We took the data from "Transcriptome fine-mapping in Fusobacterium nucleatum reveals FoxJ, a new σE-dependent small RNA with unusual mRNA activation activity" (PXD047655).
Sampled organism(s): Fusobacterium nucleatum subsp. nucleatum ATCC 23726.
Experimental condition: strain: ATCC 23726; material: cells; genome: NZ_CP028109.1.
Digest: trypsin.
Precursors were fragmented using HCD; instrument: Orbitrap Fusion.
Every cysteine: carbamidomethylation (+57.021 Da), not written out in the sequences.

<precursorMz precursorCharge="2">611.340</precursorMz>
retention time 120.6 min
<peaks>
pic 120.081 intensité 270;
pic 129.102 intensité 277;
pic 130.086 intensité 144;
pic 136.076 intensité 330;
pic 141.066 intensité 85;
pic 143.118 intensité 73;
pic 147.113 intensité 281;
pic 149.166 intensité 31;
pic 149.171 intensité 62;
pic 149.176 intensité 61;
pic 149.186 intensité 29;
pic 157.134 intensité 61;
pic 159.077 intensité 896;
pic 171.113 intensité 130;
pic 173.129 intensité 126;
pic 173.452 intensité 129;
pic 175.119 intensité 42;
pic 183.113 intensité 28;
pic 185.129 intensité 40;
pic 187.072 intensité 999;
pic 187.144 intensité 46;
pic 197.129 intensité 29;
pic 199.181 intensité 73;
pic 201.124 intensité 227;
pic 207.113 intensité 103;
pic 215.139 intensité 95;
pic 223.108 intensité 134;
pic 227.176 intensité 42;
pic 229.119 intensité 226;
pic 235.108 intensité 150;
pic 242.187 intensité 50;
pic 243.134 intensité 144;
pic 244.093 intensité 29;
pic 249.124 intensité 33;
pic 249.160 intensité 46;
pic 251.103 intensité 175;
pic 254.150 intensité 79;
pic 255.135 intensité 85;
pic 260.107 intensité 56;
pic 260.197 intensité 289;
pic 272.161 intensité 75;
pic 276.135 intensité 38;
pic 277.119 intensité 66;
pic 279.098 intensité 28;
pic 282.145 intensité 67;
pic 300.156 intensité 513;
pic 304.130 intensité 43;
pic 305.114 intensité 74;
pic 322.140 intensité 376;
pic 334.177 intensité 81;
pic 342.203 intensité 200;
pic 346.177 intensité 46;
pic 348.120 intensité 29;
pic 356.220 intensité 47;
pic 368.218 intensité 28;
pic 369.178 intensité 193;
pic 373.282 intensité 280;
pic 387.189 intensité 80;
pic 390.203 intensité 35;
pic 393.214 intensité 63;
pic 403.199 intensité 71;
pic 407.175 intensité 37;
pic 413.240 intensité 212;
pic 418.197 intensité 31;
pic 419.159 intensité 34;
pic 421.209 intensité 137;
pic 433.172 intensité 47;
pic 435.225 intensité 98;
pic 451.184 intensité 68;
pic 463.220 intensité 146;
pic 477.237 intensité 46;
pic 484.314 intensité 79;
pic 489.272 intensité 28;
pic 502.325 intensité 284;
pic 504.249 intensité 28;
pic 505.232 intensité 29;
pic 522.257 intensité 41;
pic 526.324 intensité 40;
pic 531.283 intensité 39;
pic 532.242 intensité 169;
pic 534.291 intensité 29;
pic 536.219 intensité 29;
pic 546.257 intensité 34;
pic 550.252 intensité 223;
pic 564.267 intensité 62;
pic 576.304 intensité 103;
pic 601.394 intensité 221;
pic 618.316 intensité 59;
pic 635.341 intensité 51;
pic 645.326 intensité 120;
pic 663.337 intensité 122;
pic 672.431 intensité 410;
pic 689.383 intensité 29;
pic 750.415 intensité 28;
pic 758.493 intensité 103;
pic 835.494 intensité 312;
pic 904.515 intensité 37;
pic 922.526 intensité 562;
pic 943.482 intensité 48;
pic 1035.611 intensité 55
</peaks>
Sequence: DALSYAVELLK
Confidence: 0.50
Also possible: DAISYAVELLK [0.50]
Mass alone cannot separate the I and L versions.
Measured neutral mass: 1220.665 Da
Assigned peaks for the leading candidate:
| m/z | ion |
|---|---|
| 147.113 | y1 |
| 260.197 | y2 |
| 373.282 | y3 |
| 502.325 | y4 |
| 601.394 | y5 |
| 672.431 | y6 |
| 835.494 | y7 |
| 922.526 | y8 |
| 1035.611 | y9 |
| 187.072 | b2 |
| 300.156 | b3 |
| 387.189 | b4 |
| 550.252 | b5 |
| 129.102 | y1-H2O |
| 130.086 | y1-NH3 |
| 242.187 | y2-H2O |
| 484.314 | y4-H2O |
| 904.515 | y8-H2O |
| 282.145 | b3-H2O |
| 369.178 | b4-H2O |
| 532.242 | b5-H2O |
| 159.077 | a2 |
| 272.161 | a3 |
| 522.257 | a5 |
| 143.118 | int AV-CO |
| 157.134 | int AL-CO |
| 171.113 | int AV |
| 173.129 | int LS-CO |
| 183.113 | int LS-H2O |
| 185.129 | int AL |
| 199.181 | int LL-CO |
| 201.124 | int LS |
| 207.113 | int YA-CO |
| 215.139 | int EL-CO |
| 223.108 | int SY-CO |
| 227.176 | int LL |
| 229.119 | int VE |
| 235.108 | int YA |
| 243.134 | int EL |
| 251.103 | int SY |
| 304.130 | int SYA-H2O |
| 322.140 | int SYA |
| 334.177 | int YAV |
| 342.203 | int VEL |
| 356.220 | int ELL |
| 413.240 | int AVEL |
| 421.209 | int SYAV |
| 435.225 | int ALSY |
| 463.220 | int YAVE |
| 136.076 | immonium Y |